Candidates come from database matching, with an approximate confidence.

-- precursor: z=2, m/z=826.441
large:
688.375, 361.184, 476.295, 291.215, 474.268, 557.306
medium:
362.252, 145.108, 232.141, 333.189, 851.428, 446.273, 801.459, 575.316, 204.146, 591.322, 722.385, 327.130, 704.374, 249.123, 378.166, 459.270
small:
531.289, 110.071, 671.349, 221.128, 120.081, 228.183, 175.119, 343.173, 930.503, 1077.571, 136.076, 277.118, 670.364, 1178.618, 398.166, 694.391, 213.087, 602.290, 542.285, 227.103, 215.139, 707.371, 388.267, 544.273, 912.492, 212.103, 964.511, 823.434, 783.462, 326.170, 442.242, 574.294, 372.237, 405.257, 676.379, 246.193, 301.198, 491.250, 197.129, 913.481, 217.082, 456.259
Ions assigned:
- y1 +K[+144.1021], 291.215
- y2 +A, 362.252
- y3 +N, 476.295
- y4 +D, 591.322
- y5 +P, 688.375
- y6 +L, 801.459
- y7 +E, 930.503
- y8 +F, 1077.571
- y9 +T, 1178.618
- b1 +[+144.1021]-S, 232.141
- b2 +E, 361.184
- b3 +I, 474.268
- b4 +T, 575.316
- b5 +F, 722.385
- b6 +E, 851.428
- b7 +L, 964.511
- y3-17, 459.270
- y4-17, 574.294
- y5-18, 670.364
- y5-17, 671.349
- y7-18, 912.492
- y7-17, 913.481
- b2-18, 343.173
- b3-18, 456.259
- b4-18, 557.306
- b5-18, 704.374
- a1, 204.146
- a2, 333.189
- a3, 446.273
- a5, 694.391
- a6, 823.434
- internal IT-18, 197.129
- internal PD, 213.087
- internal IT, 215.139
- internal TF-28, 221.128
- internal TF, 249.123
- internal FE, 277.118
- internal LPD, 326.170
- internal PDN, 327.130
- internal TFE, 378.166
- internal PDNA, 398.166
- internal EITF, 491.250
- imm F, 120.081
- cleaved tag, 145.108
Likeliest peptide: [+144.1021]-SEITFELPDNAK[+144.1021]
Conf.: 99%
PTMs: an iTRAQ 4-plex tag on the N-terminus and an iTRAQ 4-plex tag on K12 | Elemental formula: C68[13C]6H118N16[15N]2O24 | Bonds covered: 11 of 11 | Protein's organism: Mus musculus

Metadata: This sample is of Mus musculus origin. Conditions of this sample: material: sperm; itraq mix: Cmtm4 knockout and wild type. Enzyme used for proteolysis: trypsin. Instrument used: Q Exactive.